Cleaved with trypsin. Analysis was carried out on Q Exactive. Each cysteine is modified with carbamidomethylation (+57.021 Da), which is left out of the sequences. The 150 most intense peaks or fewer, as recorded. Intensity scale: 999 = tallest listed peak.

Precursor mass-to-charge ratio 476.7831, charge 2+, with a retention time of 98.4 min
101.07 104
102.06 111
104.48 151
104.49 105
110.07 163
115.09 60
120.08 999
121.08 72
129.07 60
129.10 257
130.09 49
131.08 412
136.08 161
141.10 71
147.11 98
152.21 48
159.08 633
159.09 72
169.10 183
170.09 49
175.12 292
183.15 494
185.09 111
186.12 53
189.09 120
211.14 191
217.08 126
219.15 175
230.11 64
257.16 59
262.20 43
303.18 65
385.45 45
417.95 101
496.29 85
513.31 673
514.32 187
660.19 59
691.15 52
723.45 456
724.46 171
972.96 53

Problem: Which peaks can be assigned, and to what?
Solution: a2 131.08, b2 159.08, y1 175.12, b3 230.11, y5++ 257.16, y3 303.18, y5-NH3 496.29, y5 513.31, y5 M+1 514.32, y7 723.45, y7 M+1 724.46

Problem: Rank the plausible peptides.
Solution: SAAPLPLGAR
Assignment confidence: 0.99

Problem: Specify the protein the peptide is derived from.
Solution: Replication restart protein PriA (priA, A0ABR4RLB5), residues 37 to 46.